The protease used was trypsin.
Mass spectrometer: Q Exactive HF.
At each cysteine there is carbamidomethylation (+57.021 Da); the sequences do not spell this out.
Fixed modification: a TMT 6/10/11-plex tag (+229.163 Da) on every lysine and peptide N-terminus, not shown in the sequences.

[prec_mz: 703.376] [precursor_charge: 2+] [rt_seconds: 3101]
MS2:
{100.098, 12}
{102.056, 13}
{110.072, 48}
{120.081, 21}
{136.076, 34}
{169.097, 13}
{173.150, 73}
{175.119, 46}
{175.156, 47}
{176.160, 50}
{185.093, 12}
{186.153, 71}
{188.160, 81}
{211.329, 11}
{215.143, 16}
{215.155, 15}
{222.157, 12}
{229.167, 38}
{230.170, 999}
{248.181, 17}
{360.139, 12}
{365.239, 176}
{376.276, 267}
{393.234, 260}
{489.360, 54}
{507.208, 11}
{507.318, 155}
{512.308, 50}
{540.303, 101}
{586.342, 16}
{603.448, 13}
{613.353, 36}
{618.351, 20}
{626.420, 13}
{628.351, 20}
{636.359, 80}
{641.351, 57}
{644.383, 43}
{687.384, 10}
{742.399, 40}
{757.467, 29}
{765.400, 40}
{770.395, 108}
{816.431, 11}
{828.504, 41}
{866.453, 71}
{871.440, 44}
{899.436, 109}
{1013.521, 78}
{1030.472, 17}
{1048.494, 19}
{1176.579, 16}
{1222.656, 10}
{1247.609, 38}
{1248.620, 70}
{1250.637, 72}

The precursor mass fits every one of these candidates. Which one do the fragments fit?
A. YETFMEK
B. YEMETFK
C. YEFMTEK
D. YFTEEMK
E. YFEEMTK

Best fit: D
Matching b and y ions: 6 for A, 4 for B, 4 for C, 12 for D and 6 for E.

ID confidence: firm, 99%
Marked peaks: 102.056 immonium E | 120.081 immonium F | 136.076 immonium Y | 230.170 whole tag | 360.139 TEE internal | 365.239 a1 | 376.276 y1 | 393.234 b1 | 507.208 FTEE internal | 507.318 y2 | 512.308 a2 | 540.303 b2 | 613.353 a3 | 618.351 y3-18 | 636.359 y3 | 641.351 b3 | 742.399 a4 | 765.400 y4 | 770.395 b4 | 866.453 y5 | 871.440 a5 | 899.436 b5 | 1013.521 y6 | 1030.472 b6